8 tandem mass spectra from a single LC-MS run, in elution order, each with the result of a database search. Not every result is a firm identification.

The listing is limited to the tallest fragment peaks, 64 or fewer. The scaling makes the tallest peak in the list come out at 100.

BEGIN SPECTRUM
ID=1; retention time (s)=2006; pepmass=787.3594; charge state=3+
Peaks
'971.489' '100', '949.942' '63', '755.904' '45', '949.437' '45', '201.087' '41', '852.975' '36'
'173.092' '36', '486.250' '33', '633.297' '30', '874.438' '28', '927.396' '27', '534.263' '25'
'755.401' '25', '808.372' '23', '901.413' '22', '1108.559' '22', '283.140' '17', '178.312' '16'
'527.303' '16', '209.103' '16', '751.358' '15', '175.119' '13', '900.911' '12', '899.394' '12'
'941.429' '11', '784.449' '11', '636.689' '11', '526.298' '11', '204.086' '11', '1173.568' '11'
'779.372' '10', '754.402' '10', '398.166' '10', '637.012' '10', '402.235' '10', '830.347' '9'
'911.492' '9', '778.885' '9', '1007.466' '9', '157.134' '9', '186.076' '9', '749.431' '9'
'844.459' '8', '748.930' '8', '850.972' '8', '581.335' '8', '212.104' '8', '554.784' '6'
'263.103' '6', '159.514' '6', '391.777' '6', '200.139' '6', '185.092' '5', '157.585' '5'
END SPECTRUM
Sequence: AEFDPGQDTYQHPPKDSSGQR (90%)
Mods: none | Monoisotopic mass: 2359.0465 Da | Precursor mass error: +4.2 ppm | Observed mass: 2359.056 Da | Order not shown by the fragments: A1-E2, F3-D4, G6-Q7, D8-Q11, P14-D16, S17-Q20
Explained peaks: 971.489 = y9+ | 949.942 = y17++ iso1 | 949.437 = y17++ | 201.087 = b2+ | 173.092 = a2+ | 486.250 = y9++ | 874.438 = y8+ | 534.263 = y5+ | 808.372 = y14++ | 901.413 = y16++ iso1 | 1108.559 = y10+ | 283.140 = int. PGQ | 175.119 = y1+ | 900.911 = y16++ | 398.166 = int. DPGQ | 554.784 = y10++

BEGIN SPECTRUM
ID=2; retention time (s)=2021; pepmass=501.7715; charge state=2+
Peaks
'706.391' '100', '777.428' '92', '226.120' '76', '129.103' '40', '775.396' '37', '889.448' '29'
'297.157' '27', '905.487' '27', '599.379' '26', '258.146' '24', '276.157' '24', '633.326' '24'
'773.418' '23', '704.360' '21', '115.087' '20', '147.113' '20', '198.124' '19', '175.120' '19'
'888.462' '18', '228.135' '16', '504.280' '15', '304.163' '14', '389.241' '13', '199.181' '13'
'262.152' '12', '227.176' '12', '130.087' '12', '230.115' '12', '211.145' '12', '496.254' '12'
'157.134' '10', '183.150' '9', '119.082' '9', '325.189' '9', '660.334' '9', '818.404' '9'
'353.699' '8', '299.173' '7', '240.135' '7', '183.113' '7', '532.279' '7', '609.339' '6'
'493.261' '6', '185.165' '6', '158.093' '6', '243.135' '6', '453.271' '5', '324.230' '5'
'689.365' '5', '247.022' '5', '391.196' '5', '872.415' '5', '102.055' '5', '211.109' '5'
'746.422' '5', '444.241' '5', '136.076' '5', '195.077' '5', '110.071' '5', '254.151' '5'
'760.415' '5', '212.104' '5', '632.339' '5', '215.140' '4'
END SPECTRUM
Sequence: LEIEEIEK (90%)
Mods: none | Monoisotopic mass: 1001.5281 Da | Precursor mass error: +0.4 ppm | Observed mass: 1001.528 Da | Order not shown by the fragments: I3-E5
Explained peaks: 129.103 = y1-H2O+ | 889.448 = y7+ | 258.146 = y2-H2O+ | 276.157 = y2+ | 147.113 = y1+ | 389.241 = y3+ | 130.087 = y1-NH3+ | 493.261 = prec-NH3++ | 243.135 = b2+ | 102.055 = imm E | 760.415 = y6+ | 215.140 = a2+
Probable second peptide in the scan: PQAPITGYR [z=2] - 175.120 = y1+ | 226.120 = b2+ | 297.157 = b3+ | 496.254 = y4+ | 609.339 = y5+ | 706.391 = y6+ | 777.428 = y7+ | 905.487 = y8+

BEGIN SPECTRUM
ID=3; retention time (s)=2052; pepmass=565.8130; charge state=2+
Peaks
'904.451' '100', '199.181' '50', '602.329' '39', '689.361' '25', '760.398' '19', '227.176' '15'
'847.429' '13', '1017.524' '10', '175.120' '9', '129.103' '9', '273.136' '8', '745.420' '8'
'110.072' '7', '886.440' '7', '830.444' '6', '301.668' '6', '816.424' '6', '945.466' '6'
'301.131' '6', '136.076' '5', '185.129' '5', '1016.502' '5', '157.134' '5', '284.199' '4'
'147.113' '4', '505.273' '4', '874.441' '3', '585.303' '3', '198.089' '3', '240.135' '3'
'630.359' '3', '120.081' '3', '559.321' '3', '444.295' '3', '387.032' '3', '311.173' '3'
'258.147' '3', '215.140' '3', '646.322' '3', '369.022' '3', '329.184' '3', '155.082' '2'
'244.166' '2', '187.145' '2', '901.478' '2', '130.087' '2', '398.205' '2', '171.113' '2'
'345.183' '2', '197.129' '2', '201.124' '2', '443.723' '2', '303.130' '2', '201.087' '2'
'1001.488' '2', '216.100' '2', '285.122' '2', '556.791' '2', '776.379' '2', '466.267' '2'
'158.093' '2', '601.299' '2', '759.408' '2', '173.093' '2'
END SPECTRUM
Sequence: LLGSASPGSSVR (99%)
Mods: none | Monoisotopic mass: 1129.6091 Da | Precursor mass error: +2.0 ppm | Observed mass: 1129.611 Da | Order not shown by the fragments: G8-V11
Explained peaks: 904.451 = y10+ | 199.181 = a2+ | 602.329 = y6+ | 689.361 = y7+ | 760.398 = y8+ | 227.176 = b2+ | 847.429 = y9+ | 175.120 = y1+ | 886.440 = y10-H2O+ | 301.668 = y6++ | 284.199 = b3+ | 505.273 = y5+ | 585.303 = y6-NH3+ | 198.089 = int. GSA-H2O | 240.135 = int. LGS-H2O | 258.147 = int. LGS | 329.184 = int. LGSA | 155.082 = int. PG | 171.113 = int. LG | 345.183 = y7++ | 443.723 = y10-H2O++ | 303.130 = int. GSAS | 216.100 = int. GSA | 158.093 = y1-NH3+

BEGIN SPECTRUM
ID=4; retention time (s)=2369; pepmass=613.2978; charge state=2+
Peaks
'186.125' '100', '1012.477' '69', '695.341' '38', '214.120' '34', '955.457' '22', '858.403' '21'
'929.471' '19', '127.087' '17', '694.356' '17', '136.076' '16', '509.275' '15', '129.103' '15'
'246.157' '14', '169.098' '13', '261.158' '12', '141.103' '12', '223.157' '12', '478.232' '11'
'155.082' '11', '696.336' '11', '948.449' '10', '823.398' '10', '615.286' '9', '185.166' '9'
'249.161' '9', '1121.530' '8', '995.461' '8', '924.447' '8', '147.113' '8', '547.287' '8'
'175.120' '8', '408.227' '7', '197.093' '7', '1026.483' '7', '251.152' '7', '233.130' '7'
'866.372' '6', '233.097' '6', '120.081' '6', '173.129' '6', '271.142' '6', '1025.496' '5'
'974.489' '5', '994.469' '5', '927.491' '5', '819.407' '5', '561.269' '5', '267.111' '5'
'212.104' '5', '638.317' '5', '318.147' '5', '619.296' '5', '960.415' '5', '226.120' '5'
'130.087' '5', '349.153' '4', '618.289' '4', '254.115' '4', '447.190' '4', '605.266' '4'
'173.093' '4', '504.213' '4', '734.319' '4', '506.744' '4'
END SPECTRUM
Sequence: NVGPYGETFNK (99%)
Mods: none | Monoisotopic mass: 1224.5775 Da | Precursor mass error: +2.9 ppm | Observed mass: 1224.581 Da | Order not shown by the fragments: N1-V2
Explained peaks: 186.125 = a2+ | 1012.477 = y9+ | 695.341 = y6+ | 214.120 = b2+ | 955.457 = y8+ | 858.403 = y7+ | 127.087 = int. GP-CO | 136.076 = imm Y | 509.275 = y4+ | 129.103 = y1-H2O+ | 261.158 = y2+ | 478.232 = y8++ | 155.082 = int. GP | 995.461 = y9-NH3+ | 147.113 = y1+ | 408.227 = y3+ | 197.093 = b2-NH3+ | 120.081 = imm F | 271.142 = b3+ | 994.469 = y9-H2O+ | 638.317 = y5+ | 318.147 = int. GPY | 130.087 = y1-NH3+ | 254.115 = b3-NH3+ | 447.190 = int. PYGE | 506.744 = y9++

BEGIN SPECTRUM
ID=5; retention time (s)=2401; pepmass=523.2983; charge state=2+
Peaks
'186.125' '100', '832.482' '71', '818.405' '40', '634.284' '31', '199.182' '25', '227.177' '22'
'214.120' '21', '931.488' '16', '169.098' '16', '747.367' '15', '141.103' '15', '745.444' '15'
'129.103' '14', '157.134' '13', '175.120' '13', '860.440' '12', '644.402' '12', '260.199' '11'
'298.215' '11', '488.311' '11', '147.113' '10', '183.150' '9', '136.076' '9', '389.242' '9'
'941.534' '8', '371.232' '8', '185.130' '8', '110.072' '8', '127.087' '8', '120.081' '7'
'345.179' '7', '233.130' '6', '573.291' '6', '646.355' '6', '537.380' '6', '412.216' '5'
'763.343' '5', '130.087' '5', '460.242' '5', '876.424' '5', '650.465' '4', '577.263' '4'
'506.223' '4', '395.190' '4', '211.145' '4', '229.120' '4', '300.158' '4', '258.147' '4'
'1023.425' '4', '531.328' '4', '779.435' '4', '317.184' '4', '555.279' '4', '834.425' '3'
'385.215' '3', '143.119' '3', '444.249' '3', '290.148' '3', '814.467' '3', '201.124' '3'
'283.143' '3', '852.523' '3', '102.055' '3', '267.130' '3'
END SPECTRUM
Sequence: NVSTGVVELK (99%)
Mods: none | Monoisotopic mass: 1044.5815 Da | Precursor mass error: +0.5 ppm | Observed mass: 1044.582 Da | Order not shown by the fragments: N1-V2, G5-V6
Explained peaks: 186.125 = a2+ | 832.482 = y8+ | 214.120 = b2+ | 745.444 = y7+ | 129.103 = y1-H2O+ | 644.402 = y6+ | 260.199 = y2+ | 488.311 = y4+ | 147.113 = y1+ | 389.242 = y3+ | 371.232 = y3-H2O+ | 345.179 = int. VSTG | 130.087 = y1-NH3+ | 258.147 = int. TGV | 814.467 = y8-H2O+ | 283.143 = b3-H2O+ | 102.055 = imm E

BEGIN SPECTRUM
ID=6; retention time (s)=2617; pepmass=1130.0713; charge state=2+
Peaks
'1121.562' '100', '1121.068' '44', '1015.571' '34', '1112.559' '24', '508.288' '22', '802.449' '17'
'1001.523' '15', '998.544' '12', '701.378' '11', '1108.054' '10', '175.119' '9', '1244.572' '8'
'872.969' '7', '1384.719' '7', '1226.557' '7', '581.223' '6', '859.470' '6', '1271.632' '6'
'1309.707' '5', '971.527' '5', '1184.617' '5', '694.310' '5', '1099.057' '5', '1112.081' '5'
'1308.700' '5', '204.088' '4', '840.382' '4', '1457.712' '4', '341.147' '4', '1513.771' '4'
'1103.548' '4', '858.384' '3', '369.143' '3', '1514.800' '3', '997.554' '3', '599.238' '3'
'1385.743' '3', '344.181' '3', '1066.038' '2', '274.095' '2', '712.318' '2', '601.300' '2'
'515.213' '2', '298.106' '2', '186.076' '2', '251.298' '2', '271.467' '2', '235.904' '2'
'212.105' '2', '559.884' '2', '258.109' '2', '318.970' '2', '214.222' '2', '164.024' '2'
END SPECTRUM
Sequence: QEGAETLELSADGRPVTTQTR (90%)
Mods: none | Monoisotopic mass: 2258.1139 Da | Precursor mass error: +6.3 ppm | Observed mass: 2258.128 Da | Order not shown by the fragments: G3-E5, T6-E8, L9-D12, G13-R14, P15-T20
Explained peaks: 1121.562 = prec-NH3++ | 1121.068 = prec-H2O++ | 1015.571 = y9+ | 802.449 = y7+ | 1001.523 = y19++ | 998.544 = y9-NH3+ | 701.378 = y13++ | 175.119 = y1+ | 1244.572 = b12+ | 872.969 = y16++ | 1384.719 = y13-NH3+ | 1226.557 = b12-H2O+ | 1271.632 = y12-NH3+ | 1184.617 = y11-NH3+ | 840.382 = b8-H2O+ | 1457.712 = b14+ | 1513.771 = y14-NH3+ | 858.384 = b8+ | 369.143 = b4-NH3+ | 997.554 = y9-H2O+ | 599.238 = b6-NH3+ | 344.181 = int. ETL | 1066.038 = y20++ | 712.318 = b7-NH3+ | 515.213 = b5+ | 298.106 = b3-NH3+ | 258.109 = b2+

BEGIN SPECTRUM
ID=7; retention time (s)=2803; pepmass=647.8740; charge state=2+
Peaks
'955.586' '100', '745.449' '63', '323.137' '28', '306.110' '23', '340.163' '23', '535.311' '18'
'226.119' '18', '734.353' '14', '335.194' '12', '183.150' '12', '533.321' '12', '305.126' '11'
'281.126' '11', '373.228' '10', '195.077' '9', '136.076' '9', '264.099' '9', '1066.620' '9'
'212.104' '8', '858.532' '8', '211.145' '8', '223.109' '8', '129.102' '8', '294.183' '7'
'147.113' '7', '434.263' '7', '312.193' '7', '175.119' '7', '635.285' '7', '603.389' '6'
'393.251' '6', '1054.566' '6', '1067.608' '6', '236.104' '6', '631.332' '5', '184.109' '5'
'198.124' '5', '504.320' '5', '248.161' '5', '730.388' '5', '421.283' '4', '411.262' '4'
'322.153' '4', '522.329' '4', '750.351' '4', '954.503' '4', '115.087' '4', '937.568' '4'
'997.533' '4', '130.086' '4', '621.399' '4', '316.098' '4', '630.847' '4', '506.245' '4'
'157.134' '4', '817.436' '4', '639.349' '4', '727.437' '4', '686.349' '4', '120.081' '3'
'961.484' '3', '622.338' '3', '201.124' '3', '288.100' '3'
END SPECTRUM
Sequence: NPQPLPITVSTK (99%)
Mods: none | Monoisotopic mass: 1293.7293 Da | Precursor mass error: +3.2 ppm | Observed mass: 1293.733 Da | Order not shown by the fragments: N1-P2, P6-I7
Explained peaks: 955.586 = y9+ | 745.449 = y7+ | 323.137 = b3-NH3+ | 340.163 = b3+ | 535.311 = y5+ | 226.119 = int. PQ | 335.194 = y3+ | 183.150 = int. PL-CO | 533.321 = y10-H2O++ | 373.228 = y7++ | 195.077 = b2-NH3+ | 1066.620 = y10-NH3+ | 212.104 = b2+ | 858.532 = y8+ | 211.145 = int. PL | 129.102 = y1-H2O+ | 294.183 = int. PIT-H2O | 147.113 = y1+ | 434.263 = y4+ | 312.193 = int. PIT | 184.109 = a2+ | 198.124 = int. PQ-CO | 248.161 = y2+ | 421.283 = int. PLPI | 411.262 = int. PITV | 322.153 = b3-H2O+ | 522.329 = int. PLPIT | 937.568 = y9-H2O+ | 130.086 = y1-NH3+ | 621.399 = int. PLPITV | 727.437 = y7-H2O+ | 201.124 = int. TV

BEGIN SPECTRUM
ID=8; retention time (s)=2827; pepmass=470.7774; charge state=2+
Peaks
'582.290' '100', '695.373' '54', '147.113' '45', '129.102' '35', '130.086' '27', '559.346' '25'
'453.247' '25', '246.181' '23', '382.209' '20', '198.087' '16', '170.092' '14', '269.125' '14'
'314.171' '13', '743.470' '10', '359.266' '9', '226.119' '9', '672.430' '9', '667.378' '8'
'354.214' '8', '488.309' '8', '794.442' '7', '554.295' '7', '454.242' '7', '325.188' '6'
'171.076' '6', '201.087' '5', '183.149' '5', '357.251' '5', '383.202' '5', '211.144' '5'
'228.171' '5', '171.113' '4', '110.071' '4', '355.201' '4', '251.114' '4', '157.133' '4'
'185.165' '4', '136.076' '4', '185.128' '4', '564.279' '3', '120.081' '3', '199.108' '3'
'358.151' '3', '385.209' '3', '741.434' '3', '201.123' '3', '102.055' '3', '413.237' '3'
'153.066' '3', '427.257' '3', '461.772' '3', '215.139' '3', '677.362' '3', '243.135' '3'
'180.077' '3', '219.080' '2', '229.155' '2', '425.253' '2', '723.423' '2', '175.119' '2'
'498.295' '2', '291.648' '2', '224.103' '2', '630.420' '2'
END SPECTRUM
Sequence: TFLGYLVK (45%)
Observed mass: 939.540 Da
Explained peaks: 582.290 = b5+ | 695.373 = b6+ | 147.113 = y1+ | 129.102 = y1-H2O+ | 130.086 = y1-NH3+ | 246.181 = y2+ | 359.266 = y3+ | 667.378 = a6+ | 794.442 = b7+ | 554.295 = a5+ | 228.171 = y2-H2O+ | 171.113 = int. LG | 136.076 = imm Y | 564.279 = b5-H2O+ | 120.081 = imm F | 461.772 = prec-H2O++ | 677.362 = b6-H2O+ | 229.155 = y2-NH3+

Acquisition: Origin (species): Zalophus californianus. Proteomics of cerebrospinal fluid from stranded California sea lions to find candidate biomarkers of domoic acid toxicosis. Animals were grouped as acute toxicosis (n=8), chronic toxicosis (n=19) or no toxicosis (n=13), with 40 post-mortem CSF samples analysed label-free. Sample conditions: material: cerebrospinal fluid; setting: stranded animals in rehabilitation, collected post-mortem. The proteins were cleaved with trypsin. Mass spectrometer: Orbitrap Fusion Lumos.